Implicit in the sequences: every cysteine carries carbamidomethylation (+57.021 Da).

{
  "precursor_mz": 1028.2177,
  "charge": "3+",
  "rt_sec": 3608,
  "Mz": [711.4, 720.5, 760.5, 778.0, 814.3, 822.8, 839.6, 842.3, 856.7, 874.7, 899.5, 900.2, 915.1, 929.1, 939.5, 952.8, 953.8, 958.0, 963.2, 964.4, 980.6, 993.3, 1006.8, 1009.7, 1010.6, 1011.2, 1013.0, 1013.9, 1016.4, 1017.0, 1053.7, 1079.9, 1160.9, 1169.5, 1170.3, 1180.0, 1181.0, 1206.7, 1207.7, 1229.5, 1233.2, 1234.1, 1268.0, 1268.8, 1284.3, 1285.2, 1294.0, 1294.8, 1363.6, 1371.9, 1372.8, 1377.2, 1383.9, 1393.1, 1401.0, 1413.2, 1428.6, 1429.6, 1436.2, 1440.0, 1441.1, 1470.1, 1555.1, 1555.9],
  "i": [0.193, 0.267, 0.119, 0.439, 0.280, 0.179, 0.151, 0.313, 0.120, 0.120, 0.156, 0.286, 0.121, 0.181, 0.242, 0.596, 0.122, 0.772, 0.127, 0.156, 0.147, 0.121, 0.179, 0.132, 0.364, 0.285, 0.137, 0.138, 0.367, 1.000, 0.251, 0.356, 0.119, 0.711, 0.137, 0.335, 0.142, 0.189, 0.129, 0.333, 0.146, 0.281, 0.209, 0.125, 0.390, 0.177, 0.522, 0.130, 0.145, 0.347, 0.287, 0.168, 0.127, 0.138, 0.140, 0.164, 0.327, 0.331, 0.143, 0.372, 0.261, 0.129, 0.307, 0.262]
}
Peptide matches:
1. QVASMTKPTTIIEKN[Deamidated]GDTITIKTQSTFK (prob. 85%)
Mods: deamidation on N15; Calculated monoisotopic mass: 3081.6268 Da; Error: +1.5 ppm; Share of listed intensity explained: 34%; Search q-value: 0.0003; Organism: Mus musculus; Observed mass: 3081.631 Da
Peak identities: 711.4 [y(6) or b(20)+++] | 778.0 [y(14)++] | 822.8 [b(15)++ or y(22)+++] | 839.6 [y(7)] | 842.3 [y(15)++] | 952.8 [y(8)] | 953.8 [y(8) iso1] | 963.2 [y(17)++] | 1006.8 [b(19)-H2O++] | 1053.7 [y(9)] | 1169.5 [y(21)++] | 1268.0 [y(11)] | 1268.8 [y(11) iso1] | 1383.9 [b(13)-NH3 or y(25)-H2O++] | 1393.1 [y(25)++] | 1401.0 [b(13)] | 1428.6 [y(26)++] | 1440.0 [y(13)] | 1441.1 [y(13) iso1] | 1555.1 [y(14)] | 1555.9 [y(14) iso1]

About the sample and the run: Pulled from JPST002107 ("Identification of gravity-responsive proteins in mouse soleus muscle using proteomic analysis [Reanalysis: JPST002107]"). The sample material stems from Mus musculus. The protease here was trypsin. Fragmentation by CID; spectra measured on LTQ Orbitrap Elite. Fragments were measured at unit resolution, so match them within 0.5 m/z.